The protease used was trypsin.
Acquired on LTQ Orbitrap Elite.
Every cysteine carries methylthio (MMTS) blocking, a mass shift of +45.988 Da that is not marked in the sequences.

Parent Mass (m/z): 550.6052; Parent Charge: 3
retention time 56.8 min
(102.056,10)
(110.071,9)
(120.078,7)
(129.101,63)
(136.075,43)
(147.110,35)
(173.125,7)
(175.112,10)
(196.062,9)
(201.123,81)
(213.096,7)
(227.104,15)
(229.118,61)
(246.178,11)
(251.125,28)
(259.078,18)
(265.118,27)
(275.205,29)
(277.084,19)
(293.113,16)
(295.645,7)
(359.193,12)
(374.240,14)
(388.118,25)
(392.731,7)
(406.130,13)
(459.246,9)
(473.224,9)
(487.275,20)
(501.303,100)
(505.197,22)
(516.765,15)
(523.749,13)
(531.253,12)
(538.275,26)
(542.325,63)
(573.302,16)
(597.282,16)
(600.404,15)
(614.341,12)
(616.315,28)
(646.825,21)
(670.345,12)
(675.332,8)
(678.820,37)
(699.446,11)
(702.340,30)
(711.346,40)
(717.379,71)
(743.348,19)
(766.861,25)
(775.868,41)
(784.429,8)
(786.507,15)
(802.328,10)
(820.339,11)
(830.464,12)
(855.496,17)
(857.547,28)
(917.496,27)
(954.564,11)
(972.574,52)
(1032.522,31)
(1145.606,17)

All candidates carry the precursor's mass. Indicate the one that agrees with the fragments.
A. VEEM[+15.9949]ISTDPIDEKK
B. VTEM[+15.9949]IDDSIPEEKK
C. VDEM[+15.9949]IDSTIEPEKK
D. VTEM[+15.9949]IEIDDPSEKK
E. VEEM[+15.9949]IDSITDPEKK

The answer is E. b and y ion matches: 11 for A, 6 for B, 4 for C, 4 for D and 17 for E.

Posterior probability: 0.99
Fragment ions:
ion	m/z
imm(E)	102.056
y1-18	129.101
a2	201.123
int(PE)	227.104
b2	229.118
y2	275.205
int(EM[+15.9949])	277.084
y6(2+)	359.193
int(EEM[+15.9949]-18)	388.118
int(EEM[+15.9949])	406.130
y8(2+)	459.246
y4	501.303
b4	505.197
y9(2+)	516.765
y10(2+)	573.302
y11(2+)	646.825
y12-18(2+)	702.340
y12(2+)	711.346
y6	717.379
b13-18(2+)	743.348
y13-18(2+)	766.861
y13(2+)	775.868
b7-18	802.328
b7	820.339
y7	830.464
y8	917.496
y9	1032.522
y10	1145.606
Likely interfering peptide: KDASVIIGAVK (2+, m/z 550.84): y4 374.240, y8 786.507, b9 855.496, y9 857.547, b10 954.564, y10 972.574